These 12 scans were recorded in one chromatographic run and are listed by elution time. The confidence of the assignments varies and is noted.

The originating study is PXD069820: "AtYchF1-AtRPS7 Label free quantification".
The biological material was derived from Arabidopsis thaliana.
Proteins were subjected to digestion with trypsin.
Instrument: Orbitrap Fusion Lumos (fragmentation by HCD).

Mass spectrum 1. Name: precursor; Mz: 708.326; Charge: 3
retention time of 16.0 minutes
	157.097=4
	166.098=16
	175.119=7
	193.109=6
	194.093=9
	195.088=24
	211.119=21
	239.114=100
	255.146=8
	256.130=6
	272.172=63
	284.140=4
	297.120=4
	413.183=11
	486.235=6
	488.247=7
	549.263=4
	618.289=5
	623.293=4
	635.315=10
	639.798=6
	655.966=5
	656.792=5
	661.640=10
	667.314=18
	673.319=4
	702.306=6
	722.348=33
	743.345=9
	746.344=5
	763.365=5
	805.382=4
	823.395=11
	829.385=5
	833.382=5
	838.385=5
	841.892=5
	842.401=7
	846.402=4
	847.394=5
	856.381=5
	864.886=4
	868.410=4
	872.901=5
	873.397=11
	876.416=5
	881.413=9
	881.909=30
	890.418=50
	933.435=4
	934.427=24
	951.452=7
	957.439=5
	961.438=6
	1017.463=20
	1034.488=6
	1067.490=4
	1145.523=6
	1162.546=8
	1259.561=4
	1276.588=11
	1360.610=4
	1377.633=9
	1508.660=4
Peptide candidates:
* HTPGTFTNQM[+57.0215]QTSFSEPR | less likely, 30%
Assigned peaks: 175.119 -> y1, 272.172 -> y2, 488.247 -> y4, 635.315 -> y5, 722.348 -> y6, 823.395 -> y7, 951.452 -> y8, 239.114 -> b2, 255.146 -> y2-NH3, 618.289 -> y5-NH3, 805.382 -> y7-H2O, 933.435 -> y8-H2O, 934.427 -> y8-NH3, 623.293 -> b6-H2O, 838.385 -> b8-H2O, 211.119 -> a2, 256.130 -> internal-TPG

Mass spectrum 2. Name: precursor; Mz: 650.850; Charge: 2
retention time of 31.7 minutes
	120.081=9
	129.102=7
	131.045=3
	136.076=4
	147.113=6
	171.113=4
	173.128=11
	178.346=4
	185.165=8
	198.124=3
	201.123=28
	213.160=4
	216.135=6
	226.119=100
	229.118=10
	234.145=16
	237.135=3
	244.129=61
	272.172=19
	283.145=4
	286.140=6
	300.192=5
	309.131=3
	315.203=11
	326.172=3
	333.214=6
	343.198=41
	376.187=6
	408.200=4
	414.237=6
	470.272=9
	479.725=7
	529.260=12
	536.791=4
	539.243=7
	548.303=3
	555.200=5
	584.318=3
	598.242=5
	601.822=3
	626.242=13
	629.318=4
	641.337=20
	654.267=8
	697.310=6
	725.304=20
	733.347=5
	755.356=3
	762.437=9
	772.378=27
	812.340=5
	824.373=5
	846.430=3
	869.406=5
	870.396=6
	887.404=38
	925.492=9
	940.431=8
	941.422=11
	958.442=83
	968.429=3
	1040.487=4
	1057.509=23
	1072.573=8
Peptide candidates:
* DIFYITGESKK | less likely, 35%
Assigned peaks: 147.113 -> y1, 548.303 -> y5, 762.437 -> y7, 925.492 -> y8, 1072.573 -> y9, 536.791 -> y9(2+), 229.118 -> b2, 376.187 -> b3, 129.102 -> y1-H2O, 584.318 -> y10-H2O(2+), 201.123 -> a2, 120.081 -> imm(F), 136.076 -> imm(Y)

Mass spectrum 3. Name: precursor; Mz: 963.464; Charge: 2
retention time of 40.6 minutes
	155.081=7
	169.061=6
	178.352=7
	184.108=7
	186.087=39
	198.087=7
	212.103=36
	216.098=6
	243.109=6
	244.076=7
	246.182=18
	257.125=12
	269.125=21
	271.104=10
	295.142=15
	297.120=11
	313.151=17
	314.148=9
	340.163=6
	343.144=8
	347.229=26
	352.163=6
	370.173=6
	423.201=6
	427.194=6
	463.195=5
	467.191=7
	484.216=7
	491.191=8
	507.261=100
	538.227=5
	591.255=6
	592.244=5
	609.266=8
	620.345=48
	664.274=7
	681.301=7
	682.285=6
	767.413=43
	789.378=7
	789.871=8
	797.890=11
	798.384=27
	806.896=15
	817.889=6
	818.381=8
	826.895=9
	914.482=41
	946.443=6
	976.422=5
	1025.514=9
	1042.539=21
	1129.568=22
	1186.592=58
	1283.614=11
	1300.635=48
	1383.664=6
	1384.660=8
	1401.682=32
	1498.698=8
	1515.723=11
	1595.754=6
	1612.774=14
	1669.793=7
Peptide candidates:
* ANAGPNTNGSQFFIC[+57.0215]TVK | almost certain, 99%
Molecular formula: C83H128N24O27S
Matched intensity: 86%
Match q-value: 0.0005
Stretches of unproven order: A1-N2, V17-K18
Assigned peaks: 246.182 -> y2, 347.229 -> y3, 507.261 -> y4, 620.345 -> y5, 767.413 -> y6, 914.482 -> y7, 1042.539 -> y8, 1129.568 -> y9, 1186.592 -> y10, 1300.635 -> y11, 1401.682 -> y12, 1515.723 -> y13, 1612.774 -> y14, 806.896 -> y14(2+), 1669.793 -> y15, 186.087 -> b2, 257.125 -> b3, 314.148 -> b4, 1025.514 -> y8-NH3, 1283.614 -> y11-NH3, 1383.664 -> y12-H2O, 1384.660 -> y12-NH3, 1498.698 -> y13-NH3, 1595.754 -> y14-NH3, 797.890 -> y14-H2O(2+), 798.384 -> y14-NH3(2+), 826.895 -> y15-NH3(2+), 169.061 -> b2-NH3, 297.120 -> b4-NH3, 609.266 -> b7-NH3, 155.081 -> internal-GP, 184.108 -> internal-PN-CO, 198.087 -> internal-NT-H2O, 212.103 -> internal-PN, 216.098 -> internal-NT, 243.109 -> internal-NAG, 269.125 -> internal-GPN, 295.142 -> internal-FF, 313.151 -> internal-PNT, 340.163 -> internal-NAGP, 370.173 -> internal-GPNT, 423.201 -> internal-QFF, 427.194 -> internal-PNTN, 484.216 -> internal-PNTNG

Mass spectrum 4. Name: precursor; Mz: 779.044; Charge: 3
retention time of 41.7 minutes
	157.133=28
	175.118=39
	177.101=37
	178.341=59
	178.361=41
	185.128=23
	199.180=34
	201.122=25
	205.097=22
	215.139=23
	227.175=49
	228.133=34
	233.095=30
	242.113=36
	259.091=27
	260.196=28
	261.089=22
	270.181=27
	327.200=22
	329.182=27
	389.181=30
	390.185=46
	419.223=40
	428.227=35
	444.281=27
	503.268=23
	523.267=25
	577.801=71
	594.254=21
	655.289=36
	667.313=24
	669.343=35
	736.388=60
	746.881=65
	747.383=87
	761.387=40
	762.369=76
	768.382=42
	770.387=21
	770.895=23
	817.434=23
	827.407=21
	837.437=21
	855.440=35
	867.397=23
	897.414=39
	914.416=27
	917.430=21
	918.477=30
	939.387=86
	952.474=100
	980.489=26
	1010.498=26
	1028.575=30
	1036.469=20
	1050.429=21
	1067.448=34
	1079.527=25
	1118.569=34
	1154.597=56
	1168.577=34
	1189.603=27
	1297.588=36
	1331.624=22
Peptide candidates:
* HRVFEVSLADLQGDEDNAYR picked at isotope +1 | highly likely, 90%
Molecular formula: C100H152N30O35
Matched intensity: 24%
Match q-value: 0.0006
Stretches of unproven order: H1-E5, V6-S7, L8-D10, G13-D16, N17-Y19
Assigned peaks: 175.118 -> y1, 523.267 -> y4, 939.387 -> y8, 1067.448 -> y9, 669.343 -> b5, 855.440 -> b7, 428.227 -> b7(2+), 1154.597 -> b10, 577.801 -> b10(2+), 1050.429 -> y9-NH3, 837.437 -> b7-H2O, 419.223 -> b7-H2O(2+), 897.414 -> b16-H2O(2+)

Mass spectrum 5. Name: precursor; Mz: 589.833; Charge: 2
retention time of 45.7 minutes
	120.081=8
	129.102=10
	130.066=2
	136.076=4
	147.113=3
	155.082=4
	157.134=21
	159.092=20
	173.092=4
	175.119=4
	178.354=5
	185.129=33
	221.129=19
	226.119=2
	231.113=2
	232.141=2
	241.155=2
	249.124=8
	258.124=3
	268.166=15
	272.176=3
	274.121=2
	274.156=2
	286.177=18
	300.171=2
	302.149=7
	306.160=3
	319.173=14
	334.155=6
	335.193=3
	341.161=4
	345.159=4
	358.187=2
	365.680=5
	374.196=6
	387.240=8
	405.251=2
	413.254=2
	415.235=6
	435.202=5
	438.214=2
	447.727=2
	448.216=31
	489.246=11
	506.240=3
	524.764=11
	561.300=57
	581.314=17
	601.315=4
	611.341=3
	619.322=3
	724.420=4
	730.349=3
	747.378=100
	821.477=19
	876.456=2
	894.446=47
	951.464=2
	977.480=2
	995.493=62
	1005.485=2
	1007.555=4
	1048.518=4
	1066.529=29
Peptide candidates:
* K[+43.0058]WPLYLSTK | less likely, 35%
Assigned peaks: 147.113 -> y1, 335.193 -> y3, 611.341 -> y5, 724.420 -> y6, 821.477 -> y7, 1007.555 -> y8, 358.187 -> b2, 129.102 -> y1-H2O, 341.161 -> b2-NH3, 438.214 -> b3-NH3, 581.314 -> precursor-NH3(2+), 136.076 -> imm(Y), 159.092 -> imm(W)

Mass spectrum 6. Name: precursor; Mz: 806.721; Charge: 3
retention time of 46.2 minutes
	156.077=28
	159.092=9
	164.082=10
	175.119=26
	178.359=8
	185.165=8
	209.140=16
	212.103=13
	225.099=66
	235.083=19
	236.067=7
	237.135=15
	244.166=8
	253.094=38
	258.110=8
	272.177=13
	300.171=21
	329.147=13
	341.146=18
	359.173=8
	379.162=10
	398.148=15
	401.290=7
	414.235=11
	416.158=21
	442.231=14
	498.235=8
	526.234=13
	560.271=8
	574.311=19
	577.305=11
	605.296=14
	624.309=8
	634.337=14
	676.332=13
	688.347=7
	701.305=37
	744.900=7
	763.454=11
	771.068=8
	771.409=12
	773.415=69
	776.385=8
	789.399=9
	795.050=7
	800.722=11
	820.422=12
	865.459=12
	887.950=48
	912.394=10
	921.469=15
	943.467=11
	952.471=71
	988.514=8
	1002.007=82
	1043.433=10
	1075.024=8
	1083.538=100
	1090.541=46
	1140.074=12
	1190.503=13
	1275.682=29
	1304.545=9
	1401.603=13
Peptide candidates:
* N[+0.9840]HYVEGGDAGNRENFINELIR | highly likely, 90%
Molecular formula: C103H156N32O36
Matched intensity: 50%
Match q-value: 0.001
Stretches of unproven order: N1-H2, G6-D8, A9-R12, E13-E18
Assigned peaks: 175.119 -> y1, 401.290 -> y3, 574.311 -> y9(2+), 773.415 -> y13(2+), 887.950 -> y16(2+), 952.471 -> y17(2+), 1002.007 -> y18(2+), 1083.538 -> y19(2+), 253.094 -> b2, 416.158 -> b3, 943.467 -> y17-H2O(2+), 1075.024 -> y19-NH3(2+), 235.083 -> b2-H2O, 236.067 -> b2-NH3, 398.148 -> b3-H2O, 225.099 -> a2, 800.722 -> precursor-H2O(3+)

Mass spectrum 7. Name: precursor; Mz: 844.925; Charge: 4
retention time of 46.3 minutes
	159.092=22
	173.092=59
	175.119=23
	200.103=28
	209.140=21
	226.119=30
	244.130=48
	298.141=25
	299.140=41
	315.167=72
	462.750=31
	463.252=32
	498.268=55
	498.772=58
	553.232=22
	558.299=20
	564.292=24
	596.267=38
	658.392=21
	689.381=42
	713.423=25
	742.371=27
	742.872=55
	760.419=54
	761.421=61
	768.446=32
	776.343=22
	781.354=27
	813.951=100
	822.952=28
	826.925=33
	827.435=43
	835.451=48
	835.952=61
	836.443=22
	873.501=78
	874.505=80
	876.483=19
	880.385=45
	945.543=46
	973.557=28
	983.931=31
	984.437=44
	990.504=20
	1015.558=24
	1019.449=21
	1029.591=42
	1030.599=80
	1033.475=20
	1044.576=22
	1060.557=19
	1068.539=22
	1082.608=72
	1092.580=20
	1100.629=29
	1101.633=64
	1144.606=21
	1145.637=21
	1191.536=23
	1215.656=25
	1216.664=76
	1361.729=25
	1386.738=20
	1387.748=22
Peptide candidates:
* TAAYGHFGRDDPDFTWEVVKPLKWDKPQA picked at isotope +2 | highly likely, 90%
Molecular formula: C157H224N40O44
Matched intensity: 23%
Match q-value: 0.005
Stretches of unproven order: T1-A2, Y4-D11, P12-E17, V19-K20, P21-W24, D25-K26, P27-A29
Assigned peaks: 315.167 -> y3, 558.299 -> y5, 1082.608 -> y9, 1092.580 -> y18(2+), 173.092 -> b2, 244.130 -> b3, 1191.536 -> b11, 596.267 -> b11(2+), 983.931 -> b17(2+), 1033.475 -> b18(2+), 200.103 -> y2-H2O, 298.141 -> y3-NH3, 226.119 -> b3-H2O, 159.092 -> imm(W), 984.437 -> b17(2+) iso1

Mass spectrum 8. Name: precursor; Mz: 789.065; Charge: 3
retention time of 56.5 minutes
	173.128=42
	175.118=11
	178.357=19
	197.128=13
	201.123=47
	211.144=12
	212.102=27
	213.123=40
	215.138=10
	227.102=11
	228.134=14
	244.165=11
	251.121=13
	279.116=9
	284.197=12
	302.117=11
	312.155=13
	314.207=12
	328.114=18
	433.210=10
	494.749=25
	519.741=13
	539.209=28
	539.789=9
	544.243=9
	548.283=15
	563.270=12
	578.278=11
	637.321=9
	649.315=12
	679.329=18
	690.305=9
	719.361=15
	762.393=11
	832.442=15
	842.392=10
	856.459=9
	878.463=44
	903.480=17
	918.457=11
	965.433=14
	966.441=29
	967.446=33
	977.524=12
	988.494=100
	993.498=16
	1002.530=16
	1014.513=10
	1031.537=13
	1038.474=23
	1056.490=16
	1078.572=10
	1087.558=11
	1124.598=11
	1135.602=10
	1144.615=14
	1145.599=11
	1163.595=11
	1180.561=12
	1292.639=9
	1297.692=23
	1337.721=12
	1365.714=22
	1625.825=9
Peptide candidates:
* SLLTDPNPDDPLVPEIAHMYK | highly likely, 90%
Molecular formula: C106H165N25O34S
Matched intensity: 37%
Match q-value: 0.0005
Stretches of unproven order: S1-L2, T4-D5, P6-D10, P11-L12, P14-E15, H18-K21
Assigned peaks: 578.278 -> y4, 649.315 -> y5, 762.393 -> y6, 988.494 -> y8, 494.749 -> y8(2+), 1087.558 -> y9, 1297.692 -> y11, 918.457 -> y16(2+), 201.123 -> b2, 314.207 -> b3, 967.446 -> y17-NH3(2+), 173.128 -> a2, 328.114 -> internal-PDD, 539.209 -> internal-PNPDD, 548.283 -> internal-PEIAH, 637.321 -> internal-PDDPLV

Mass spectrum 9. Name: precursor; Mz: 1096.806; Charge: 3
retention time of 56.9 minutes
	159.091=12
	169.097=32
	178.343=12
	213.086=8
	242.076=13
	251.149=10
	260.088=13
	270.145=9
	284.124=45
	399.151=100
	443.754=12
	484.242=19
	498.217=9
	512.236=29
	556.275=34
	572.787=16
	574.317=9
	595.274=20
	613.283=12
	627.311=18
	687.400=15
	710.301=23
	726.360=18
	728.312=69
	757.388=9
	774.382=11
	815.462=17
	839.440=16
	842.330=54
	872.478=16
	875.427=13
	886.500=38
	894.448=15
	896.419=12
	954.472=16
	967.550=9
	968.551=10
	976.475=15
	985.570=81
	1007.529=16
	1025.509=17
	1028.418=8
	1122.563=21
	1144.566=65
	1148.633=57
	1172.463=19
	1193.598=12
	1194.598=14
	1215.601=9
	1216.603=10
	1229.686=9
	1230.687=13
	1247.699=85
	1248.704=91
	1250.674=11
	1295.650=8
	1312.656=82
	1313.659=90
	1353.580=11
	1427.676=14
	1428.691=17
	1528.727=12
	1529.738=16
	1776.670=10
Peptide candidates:
* GSDAPTQFTIHGLWPDYNDGSWPSC[+57.0215]C[+57.0215]YR picked at isotope +1 | about even, 60%
Assigned peaks: 498.217 -> y3, 842.330 -> y6, 1028.418 -> y7, 1172.463 -> y9, 1776.670 -> y14, 260.088 -> b3, 242.076 -> b3-H2O, 159.091 -> imm(W)

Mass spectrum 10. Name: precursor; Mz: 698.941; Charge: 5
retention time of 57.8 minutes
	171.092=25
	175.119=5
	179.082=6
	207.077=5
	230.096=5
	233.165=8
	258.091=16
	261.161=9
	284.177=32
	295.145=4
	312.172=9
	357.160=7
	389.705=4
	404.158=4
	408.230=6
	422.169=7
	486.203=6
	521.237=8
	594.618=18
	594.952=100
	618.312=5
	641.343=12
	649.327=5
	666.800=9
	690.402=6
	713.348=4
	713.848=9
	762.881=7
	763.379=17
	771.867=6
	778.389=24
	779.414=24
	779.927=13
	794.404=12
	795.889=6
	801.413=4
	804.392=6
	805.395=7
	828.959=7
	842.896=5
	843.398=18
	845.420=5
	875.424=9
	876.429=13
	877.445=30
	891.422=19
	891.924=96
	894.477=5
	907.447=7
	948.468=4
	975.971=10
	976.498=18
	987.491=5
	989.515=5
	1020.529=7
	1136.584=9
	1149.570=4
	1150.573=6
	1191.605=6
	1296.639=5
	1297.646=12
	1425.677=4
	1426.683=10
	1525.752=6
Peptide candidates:
* KMDNC[+57.0215]KPC[+57.0215]GGAIPLC[+57.0215]MVGEFNLPLDIIDRR picked at isotope +1 | less likely, 35%
* KMDNC[+57.0215]KPC[+57.0215]GGAIPLC[+57.0215]MVGEFN[+0.9840]LPLDIIDRR | less likely, 15%
* KMDN[+0.9840]C[+57.0215]KPC[+57.0215]GGAIPLC[+57.0215]MVGEFNLPLDIIDRR | less likely, 10%
Deamidation and a 13C precursor both add about 1 Da.
Assigned peaks, assuming the first: 175.119 -> y1, 828.959 -> y14(2+), 894.477 -> y15(2+), 666.800 -> b12(2+), 771.867 -> b14(2+), 357.160 -> b3-H2O, 179.082 -> b3-H2O(2+)

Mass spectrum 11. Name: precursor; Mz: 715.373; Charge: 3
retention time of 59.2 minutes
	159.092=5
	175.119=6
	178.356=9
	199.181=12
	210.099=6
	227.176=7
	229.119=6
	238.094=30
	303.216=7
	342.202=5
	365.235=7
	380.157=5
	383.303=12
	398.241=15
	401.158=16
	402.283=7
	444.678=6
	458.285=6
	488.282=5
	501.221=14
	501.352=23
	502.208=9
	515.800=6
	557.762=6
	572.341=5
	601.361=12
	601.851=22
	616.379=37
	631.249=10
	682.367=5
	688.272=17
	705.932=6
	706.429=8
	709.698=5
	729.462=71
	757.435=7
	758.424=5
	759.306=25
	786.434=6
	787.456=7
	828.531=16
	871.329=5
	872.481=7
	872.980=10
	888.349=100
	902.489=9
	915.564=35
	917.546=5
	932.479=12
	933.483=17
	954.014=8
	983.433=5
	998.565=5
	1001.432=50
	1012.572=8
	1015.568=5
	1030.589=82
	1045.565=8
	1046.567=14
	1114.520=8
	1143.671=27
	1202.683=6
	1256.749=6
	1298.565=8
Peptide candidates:
* [+43.0058]-GHYTEGAELIDSVLDVVRK | more likely than not, 80%
Assigned peaks: 303.216 -> y2, 402.283 -> y3, 501.352 -> y4, 616.379 -> y5, 729.462 -> y6, 365.235 -> y6(2+), 828.531 -> y7, 915.564 -> y8, 458.285 -> y8(2+), 1030.589 -> y9, 515.800 -> y9(2+), 1143.671 -> y10, 572.341 -> y10(2+), 1256.749 -> y11, 757.435 -> y14(2+), 872.481 -> y16(2+), 954.014 -> y17(2+), 238.094 -> b2, 401.158 -> b3, 502.208 -> b4, 631.249 -> b5, 688.272 -> b6, 759.306 -> b7, 380.157 -> b7(2+), 888.349 -> b8, 444.678 -> b8(2+), 1001.432 -> b9, 501.221 -> b9(2+), 1114.520 -> b10, 557.762 -> b10(2+), 1012.572 -> y9-H2O, 1298.565 -> b12-H2O, 210.099 -> a2, 709.698 -> precursor-NH3(3+), 199.181 -> internal-LI-CO, 227.176 -> internal-LI, 229.119 -> internal-ID, 342.202 -> internal-LID, 872.980 -> y16(2+) iso1

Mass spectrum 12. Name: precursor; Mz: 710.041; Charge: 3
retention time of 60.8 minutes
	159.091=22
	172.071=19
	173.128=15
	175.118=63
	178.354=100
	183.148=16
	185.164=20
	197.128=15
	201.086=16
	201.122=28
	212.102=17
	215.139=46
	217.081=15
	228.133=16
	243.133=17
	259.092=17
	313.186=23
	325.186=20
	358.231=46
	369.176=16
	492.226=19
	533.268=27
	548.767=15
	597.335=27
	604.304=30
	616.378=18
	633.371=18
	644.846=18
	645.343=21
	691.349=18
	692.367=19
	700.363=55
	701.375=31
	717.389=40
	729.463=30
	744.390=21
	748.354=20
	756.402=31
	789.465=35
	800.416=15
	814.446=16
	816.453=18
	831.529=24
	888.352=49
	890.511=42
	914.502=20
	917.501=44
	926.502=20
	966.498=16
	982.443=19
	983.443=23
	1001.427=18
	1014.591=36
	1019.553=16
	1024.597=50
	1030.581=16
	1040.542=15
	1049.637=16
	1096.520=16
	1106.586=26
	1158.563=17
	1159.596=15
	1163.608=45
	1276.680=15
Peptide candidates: unidentified